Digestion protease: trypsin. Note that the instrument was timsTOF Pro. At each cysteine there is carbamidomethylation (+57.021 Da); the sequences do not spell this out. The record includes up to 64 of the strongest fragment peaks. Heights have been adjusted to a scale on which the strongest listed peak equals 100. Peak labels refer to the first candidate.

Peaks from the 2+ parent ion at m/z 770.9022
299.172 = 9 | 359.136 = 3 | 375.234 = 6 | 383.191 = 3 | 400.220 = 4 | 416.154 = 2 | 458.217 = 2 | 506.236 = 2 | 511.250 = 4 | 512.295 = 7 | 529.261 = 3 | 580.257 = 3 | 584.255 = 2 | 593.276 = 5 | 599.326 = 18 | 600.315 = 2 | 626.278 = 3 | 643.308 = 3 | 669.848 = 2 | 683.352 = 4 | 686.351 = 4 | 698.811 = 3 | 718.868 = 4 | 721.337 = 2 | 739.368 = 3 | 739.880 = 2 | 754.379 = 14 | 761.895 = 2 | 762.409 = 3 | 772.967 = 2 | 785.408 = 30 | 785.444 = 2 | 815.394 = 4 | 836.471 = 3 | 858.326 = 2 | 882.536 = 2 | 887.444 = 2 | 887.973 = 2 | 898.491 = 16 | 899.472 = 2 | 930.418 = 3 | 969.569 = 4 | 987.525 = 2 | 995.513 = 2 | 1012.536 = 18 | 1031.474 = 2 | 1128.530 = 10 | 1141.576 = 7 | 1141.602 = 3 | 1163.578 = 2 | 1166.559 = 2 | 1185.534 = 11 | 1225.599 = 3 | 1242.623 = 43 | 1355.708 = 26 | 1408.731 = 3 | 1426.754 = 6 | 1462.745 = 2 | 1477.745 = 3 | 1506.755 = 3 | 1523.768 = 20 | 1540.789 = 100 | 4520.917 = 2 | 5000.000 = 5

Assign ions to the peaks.
299.172 (b3); 375.234 (y3); 383.191 (b4-NH3); 400.220 (b4); 511.250 (b5-H2O); 512.295 (y4); 529.261 (b5); 599.326 (y5); 626.278 (b6-NH3); 643.308 (b6); 669.848 (y11-NH3++); 739.368 (b7-NH3); 761.895 (precursor-H2O++); 785.408 (y6); 898.491 (y7); 995.513 (y8-NH3); 1012.536 (y8); 1141.576 (y9); 1166.559 (b10); 1225.599 (y10-NH3); 1242.623 (y10); 1355.708 (y11); 1408.731 (y12-H2O); 1426.754 (y12); 1540.789 (precursor)

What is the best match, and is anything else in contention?
NAITENLWSHLSR 0.99